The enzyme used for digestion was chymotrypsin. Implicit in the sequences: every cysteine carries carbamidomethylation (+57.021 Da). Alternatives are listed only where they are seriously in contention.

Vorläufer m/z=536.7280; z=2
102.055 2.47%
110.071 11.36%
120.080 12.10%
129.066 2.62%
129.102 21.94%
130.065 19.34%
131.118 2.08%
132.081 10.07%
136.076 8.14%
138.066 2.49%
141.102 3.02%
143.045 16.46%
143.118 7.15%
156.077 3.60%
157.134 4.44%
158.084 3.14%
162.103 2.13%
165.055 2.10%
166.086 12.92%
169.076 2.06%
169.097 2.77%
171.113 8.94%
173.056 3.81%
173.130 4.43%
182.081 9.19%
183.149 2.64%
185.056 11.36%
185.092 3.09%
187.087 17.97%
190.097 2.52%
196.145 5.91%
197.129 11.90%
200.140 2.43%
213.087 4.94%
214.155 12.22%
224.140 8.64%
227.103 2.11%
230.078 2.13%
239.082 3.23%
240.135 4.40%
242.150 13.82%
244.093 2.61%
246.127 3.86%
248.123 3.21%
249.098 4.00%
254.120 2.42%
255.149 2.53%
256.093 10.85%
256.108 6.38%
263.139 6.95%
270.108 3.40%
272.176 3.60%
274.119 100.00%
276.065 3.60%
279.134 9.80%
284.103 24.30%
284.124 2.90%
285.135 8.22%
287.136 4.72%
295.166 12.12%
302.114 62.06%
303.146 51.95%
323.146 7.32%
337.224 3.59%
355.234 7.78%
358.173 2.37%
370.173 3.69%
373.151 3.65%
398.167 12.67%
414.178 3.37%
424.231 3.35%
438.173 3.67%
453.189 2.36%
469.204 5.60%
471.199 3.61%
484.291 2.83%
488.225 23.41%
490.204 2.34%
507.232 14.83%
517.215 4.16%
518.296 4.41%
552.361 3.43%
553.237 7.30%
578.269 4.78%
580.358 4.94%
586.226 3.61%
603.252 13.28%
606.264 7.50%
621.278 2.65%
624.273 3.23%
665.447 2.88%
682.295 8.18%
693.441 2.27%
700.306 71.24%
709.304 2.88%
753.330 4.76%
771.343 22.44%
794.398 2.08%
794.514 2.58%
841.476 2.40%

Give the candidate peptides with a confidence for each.
DWAPDGQHF (confidence 0.99)

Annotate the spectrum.
110.07 immonium H | 120.08 immonium F | 141.10 int(AP-CO) | 166.09 y1 | 169.10 int(AP) | 173.06 int(DG) | 185.09 int(PD-CO) | 213.09 int(PD) | 270.11 int(PDG) | 274.12 a2 | 284.10 b2-H2O | 284.12 int(APD) | 285.14 y2-H2O | 302.11 b2 | 303.15 y2 | 323.15 int(GQH) | 373.15 b3 | 398.17 int(PDGQ) | 414.18 y3-NH3 | 438.17 int(DGQH) | 471.20 y4-NH3 | 488.23 y4 | 586.23 y5-NH3 | 603.25 y5 | 682.30 y6-H2O | 700.31 y6 | 753.33 y7-H2O | 771.34 y7